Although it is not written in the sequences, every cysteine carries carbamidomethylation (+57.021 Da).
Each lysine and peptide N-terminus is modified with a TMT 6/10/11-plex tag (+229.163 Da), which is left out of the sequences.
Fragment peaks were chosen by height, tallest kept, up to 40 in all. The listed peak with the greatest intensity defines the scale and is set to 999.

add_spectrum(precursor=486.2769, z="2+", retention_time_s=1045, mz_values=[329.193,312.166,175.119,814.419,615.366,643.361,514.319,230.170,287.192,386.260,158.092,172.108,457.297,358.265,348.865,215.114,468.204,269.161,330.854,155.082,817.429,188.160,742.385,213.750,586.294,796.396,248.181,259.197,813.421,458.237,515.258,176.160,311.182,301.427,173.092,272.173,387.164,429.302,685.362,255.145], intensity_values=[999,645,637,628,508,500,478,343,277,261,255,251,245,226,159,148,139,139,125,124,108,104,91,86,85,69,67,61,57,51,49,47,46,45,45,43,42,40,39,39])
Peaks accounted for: y1 +R = 175.119 | y3 +PG = 329.193 | y4 +E = 458.237 | y5 +G = 515.258 | y6 +A = 586.294 | y7 +V = 685.362 | b1 +G = 287.192 | b2 +V = 386.260 | b3 +A = 457.297 | b4 +G = 514.319 | b5 +E = 643.361 | y1-NH3 = 158.092 | y2-NH3 = 215.114 | y3-H2O = 311.182 | y3-NH3 = 312.166 | a1 = 259.197 | a2 = 358.265 | a3 = 429.302 | a5 = 615.366 | PG internal = 155.082 | tag ion = 230.170
Potential peptides:
  GVAGEPGR, near certain, 99%
Modifications: only the fixed ones; Chemical formula: C38[13C]4H71N12[15N]O13; Error: -0.7 ppm; Share of listed intensity explained: 72%; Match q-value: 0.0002; Protein: Collagen alpha-1(III) chain (Col3a1, P08121); Location: 518-525; Species: Mus musculus; Precursor neutral mass: 970.539 Da; Order not fixed by the main ion series: P6-G7

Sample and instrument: Material from Mus musculus was analysed. Experimental condition: run type: fraction series; material: hippocampus; time: 12 months of age; extract: RIPA-insoluble fraction (8 M urea, 2% SDS); tmt mix: wild type and N40K transgenic; fraction: 25. Enzyme used for proteolysis: trypsin. Precursors were fragmented using HCD; instrument: Q Exactive HF.